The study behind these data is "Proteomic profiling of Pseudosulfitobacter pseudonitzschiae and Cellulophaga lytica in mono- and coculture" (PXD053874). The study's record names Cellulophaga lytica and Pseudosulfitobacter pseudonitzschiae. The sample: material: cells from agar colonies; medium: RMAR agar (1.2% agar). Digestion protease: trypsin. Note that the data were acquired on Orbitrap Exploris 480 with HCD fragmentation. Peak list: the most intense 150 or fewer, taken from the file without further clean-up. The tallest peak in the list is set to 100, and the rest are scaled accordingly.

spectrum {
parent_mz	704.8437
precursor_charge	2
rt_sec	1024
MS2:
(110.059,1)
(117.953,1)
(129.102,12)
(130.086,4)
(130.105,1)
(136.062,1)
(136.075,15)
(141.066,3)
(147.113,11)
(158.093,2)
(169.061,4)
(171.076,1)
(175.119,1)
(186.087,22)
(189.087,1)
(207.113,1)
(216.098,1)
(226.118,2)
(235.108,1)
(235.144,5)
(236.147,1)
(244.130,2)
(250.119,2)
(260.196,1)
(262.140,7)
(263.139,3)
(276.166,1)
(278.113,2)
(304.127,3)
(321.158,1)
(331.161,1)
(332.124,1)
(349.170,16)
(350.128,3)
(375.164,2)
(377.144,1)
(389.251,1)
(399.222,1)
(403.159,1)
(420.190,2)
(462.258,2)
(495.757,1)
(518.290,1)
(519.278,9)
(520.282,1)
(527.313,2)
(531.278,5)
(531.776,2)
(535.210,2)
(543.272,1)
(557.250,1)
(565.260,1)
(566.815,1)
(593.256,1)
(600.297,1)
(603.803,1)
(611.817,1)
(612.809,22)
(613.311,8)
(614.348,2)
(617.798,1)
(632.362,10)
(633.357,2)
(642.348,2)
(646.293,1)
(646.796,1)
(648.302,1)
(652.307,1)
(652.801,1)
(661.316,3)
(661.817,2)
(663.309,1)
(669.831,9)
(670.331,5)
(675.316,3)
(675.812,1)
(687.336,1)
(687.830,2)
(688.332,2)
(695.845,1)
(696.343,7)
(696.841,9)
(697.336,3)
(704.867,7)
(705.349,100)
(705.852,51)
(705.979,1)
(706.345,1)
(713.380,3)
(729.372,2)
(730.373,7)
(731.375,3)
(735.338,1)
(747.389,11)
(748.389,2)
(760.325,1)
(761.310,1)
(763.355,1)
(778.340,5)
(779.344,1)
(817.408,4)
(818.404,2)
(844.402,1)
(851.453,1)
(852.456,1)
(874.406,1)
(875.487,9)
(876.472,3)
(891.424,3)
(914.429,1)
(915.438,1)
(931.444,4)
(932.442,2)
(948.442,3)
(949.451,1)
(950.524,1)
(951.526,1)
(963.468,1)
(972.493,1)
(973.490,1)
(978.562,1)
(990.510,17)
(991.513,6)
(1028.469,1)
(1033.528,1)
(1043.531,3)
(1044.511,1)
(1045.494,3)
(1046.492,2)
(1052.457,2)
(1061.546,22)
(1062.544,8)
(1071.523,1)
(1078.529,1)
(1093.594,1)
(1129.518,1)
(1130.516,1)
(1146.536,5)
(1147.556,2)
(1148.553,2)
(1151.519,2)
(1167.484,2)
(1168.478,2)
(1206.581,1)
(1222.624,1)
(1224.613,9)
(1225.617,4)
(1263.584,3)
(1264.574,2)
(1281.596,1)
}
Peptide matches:
1) VYTNNSPDELTR (probable, 90%)
Modifications: none
Chemical formula: C59H93N17O23
Calculated monoisotopic mass: 1407.6630 Da
Error: +7.0 ppm
Matched intensity: 11%
Bonds covered: 9 of 11
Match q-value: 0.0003
Precursor neutral mass: 1407.673 Da
Termini: one end was not made by the enzyme
Peak assignments: y1 (175.119), y2 (276.166), y3 (389.251), y4 (518.290), y6 (730.373), y7 (817.408), y8 (931.444), y9 (1045.494), y10 (1146.536), b2 (263.139), y1-NH3 (158.093), y8-NH3 (914.429), y9-NH3 (1028.469), y10-NH3 (1129.518), y10-NH3^2 (565.260), y11-H2O^2 (646.293), a2 (235.144), prec-H2O^2 (695.845), imm(Y) (136.075), a2 M+1 (236.147), y11-H2O^2 M+1 (646.796), y6 M+1 (731.375), y8 M+1 (932.442), y9 M+1 (1046.492), y10-NH3 M+1 (1130.516)